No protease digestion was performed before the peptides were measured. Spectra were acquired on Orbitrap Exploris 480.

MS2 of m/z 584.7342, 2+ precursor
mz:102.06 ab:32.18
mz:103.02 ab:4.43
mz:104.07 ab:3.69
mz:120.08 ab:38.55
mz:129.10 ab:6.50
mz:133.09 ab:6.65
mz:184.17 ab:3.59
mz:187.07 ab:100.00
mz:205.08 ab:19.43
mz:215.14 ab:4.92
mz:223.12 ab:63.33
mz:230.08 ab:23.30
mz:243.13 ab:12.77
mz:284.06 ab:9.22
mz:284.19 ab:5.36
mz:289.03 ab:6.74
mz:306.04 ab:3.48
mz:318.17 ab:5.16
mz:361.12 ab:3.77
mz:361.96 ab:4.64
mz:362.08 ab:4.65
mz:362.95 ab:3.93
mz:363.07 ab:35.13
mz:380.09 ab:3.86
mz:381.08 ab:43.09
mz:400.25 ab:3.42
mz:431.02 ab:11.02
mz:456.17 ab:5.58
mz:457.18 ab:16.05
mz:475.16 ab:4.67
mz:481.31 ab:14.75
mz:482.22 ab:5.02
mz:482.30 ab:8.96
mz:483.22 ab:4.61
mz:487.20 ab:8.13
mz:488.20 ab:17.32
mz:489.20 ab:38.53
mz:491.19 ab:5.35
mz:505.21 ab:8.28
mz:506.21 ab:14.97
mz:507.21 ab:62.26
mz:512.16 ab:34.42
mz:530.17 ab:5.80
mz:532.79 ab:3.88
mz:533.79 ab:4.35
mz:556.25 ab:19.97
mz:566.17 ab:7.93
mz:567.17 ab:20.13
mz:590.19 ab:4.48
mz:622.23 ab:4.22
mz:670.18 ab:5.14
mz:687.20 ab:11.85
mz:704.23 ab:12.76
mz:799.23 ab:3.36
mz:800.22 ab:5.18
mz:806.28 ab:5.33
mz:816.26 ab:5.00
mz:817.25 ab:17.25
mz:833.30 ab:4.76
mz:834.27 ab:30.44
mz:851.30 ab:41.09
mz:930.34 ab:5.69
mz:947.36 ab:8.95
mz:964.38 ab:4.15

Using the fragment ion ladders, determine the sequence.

For the precursor at m/z 584.7342 in charge state 2+, the neutral mass is 1167.454 Da.

b series read N-terminus first; origin at a proton (1.007):
b2 230.08: +229.07 = a gap, perhaps D + N
b3 361.12: +131.04 = M
b4 475.16: +114.04 = N
b5 590.19: +115.03 = D
b6 704.23: +114.04 = N
b7 851.30: +147.07 = F
b8 964.38: +113.08 = L/I
Interval from the last b ion to the full peptide (MH+ less H2O): 186.07 = a gap, perhaps W, or A + D, or E + G

Reading, N- to C-terminus: <gap 229.07>MNDNFL<gap 186.07> (unresolved stretches are given as masses). L = Leu or Ile.

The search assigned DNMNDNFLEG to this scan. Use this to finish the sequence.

Gap 229.07 -> DN (229.070)
Gap 186.07 -> EG (186.064)
Its calculated mass is 1167.450 Da, and the precursor gives 1167.454.

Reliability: 0.99
Ion assignments: y2-H2O = 187.07, b7 = 851.30, imm. F = 120.08, imm. E = 102.06, b7-NH3 = 834.27, b2 = 230.08, y2 = 205.08, b6 = 704.23, b6-NH3 = 687.20, b8-NH3 = 947.36, int NDNF = 491.19, y3 = 318.17, b7-H2O = 833.30, b4 = 475.16, b5 = 590.19, b8 = 964.38, b3 = 361.12